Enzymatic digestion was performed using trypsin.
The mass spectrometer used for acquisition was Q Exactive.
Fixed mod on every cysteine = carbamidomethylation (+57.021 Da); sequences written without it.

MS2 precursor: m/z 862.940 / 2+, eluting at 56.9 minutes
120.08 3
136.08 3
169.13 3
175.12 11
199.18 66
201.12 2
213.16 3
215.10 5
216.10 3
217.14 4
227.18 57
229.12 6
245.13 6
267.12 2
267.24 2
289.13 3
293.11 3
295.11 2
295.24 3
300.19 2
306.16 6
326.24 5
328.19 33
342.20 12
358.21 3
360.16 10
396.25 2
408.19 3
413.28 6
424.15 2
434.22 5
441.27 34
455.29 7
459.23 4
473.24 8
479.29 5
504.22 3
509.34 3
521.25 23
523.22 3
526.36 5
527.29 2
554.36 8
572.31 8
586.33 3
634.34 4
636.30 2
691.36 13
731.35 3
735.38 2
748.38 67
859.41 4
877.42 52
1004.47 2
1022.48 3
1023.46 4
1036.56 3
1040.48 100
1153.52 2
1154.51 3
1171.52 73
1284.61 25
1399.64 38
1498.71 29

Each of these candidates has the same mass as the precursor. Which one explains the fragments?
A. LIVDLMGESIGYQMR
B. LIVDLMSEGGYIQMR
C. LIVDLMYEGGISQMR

C (LIVDLMYEGGISQMR).

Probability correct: 0.99
Assigned peaks: y1 175.12, y2 306.16, y3 434.22, y4 521.25, y5 634.34, y6 691.36, y7 748.38, y8 877.42, y9 1040.48, y10 1171.52, y11 1284.61, y12 1399.64, y13 1498.71, b2 227.18, b3 326.24, b4 441.27, b5 554.36, y2-NH3 289.13, y4-NH3 504.22, y7-NH3 731.35, y8-H2O 859.41, y9-H2O 1022.48, y9-NH3 1023.46, y10-H2O 1153.52, a2 199.18, a4 413.28, a5 526.36, int. IS 201.12, int. IV 213.16, int. VD 215.10, int. SQ 216.10, int. LM-CO 217.14, int. DL 229.12, int. LM 245.13, int. MY-CO 267.12, int. YE 293.11, int. MY 295.11, int. IVD 328.19, int. DLM 360.16, int. LMY 408.19, int. MYE 424.15, int. VDLM 459.23, int. DLMY 523.22, imm Y 136.08